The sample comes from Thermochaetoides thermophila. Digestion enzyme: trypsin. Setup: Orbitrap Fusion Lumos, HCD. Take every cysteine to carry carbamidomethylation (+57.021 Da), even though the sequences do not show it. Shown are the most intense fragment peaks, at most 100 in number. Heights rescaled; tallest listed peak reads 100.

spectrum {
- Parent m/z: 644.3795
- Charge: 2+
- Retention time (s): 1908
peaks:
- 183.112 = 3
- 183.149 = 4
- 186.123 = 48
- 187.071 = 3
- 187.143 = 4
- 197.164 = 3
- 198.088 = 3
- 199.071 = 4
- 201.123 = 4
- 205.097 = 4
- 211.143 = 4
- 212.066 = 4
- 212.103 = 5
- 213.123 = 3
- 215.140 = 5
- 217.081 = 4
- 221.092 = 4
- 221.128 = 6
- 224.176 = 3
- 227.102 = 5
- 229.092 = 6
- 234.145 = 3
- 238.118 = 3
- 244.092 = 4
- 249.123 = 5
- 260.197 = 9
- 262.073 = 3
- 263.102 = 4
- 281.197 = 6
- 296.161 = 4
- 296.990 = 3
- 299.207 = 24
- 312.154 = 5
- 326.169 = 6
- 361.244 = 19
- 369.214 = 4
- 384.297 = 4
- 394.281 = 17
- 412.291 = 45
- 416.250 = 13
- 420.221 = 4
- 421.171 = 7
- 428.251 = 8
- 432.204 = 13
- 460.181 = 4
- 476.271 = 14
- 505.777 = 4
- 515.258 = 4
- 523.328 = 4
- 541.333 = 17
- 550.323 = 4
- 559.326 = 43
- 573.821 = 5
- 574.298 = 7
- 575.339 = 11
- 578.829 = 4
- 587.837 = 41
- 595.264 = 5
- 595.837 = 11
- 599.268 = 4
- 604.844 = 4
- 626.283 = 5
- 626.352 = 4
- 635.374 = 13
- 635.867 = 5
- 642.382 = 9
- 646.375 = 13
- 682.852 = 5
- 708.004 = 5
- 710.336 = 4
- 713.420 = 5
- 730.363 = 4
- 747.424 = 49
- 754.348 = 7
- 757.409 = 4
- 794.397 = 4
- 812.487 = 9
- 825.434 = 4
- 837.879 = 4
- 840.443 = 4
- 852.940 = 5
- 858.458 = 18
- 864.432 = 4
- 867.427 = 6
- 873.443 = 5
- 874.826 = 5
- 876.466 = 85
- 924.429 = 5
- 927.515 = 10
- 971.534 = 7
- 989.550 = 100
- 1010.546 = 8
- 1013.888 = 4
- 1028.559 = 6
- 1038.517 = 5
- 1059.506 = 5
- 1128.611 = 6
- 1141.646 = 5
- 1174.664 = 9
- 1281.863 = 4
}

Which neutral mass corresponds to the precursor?
That works out to 1286.744 Da: (m/z − 1.00728) × 2.

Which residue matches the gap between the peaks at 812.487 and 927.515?
The gap equals 115.028 and corresponds to aspartate (D), which has a residue mass of 115.027.

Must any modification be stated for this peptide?
None to report.

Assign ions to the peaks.
260.197 -> y2, 361.244 -> y3, 476.271 -> y4, 575.339 -> y5, 646.375 -> y6, 747.424 -> y7, 876.466 -> y8, 989.550 -> y9, 559.326 -> y10++, 1174.664 -> y11, 587.837 -> y11++, 299.207 -> b3, 412.291 -> b4, 541.333 -> b5, 642.382 -> b6, 713.420 -> b7, 812.487 -> b8, 927.515 -> b9, 1028.559 -> b10, 1141.646 -> b11, 858.458 -> y8-H2O, 971.534 -> y9-H2O, 550.323 -> y10-H2O++, 578.829 -> y11-H2O++, 281.197 -> b3-H2O, 394.281 -> b4-H2O, 523.328 -> b5-H2O, 1010.546 -> b10-H2O, 505.777 -> b10-H2O++, 384.297 -> a4, 635.374 -> precursor-H2O++, 635.867 -> precursor-NH3++, 186.123 -> internal-GK, 187.143 -> internal-TI-CO, 199.071 -> internal-DT-H2O, 215.140 -> internal-TI, 217.081 -> internal-DT, 428.251 -> internal-GKLE

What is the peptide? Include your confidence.
#1 LGKLETAVDTIK 99%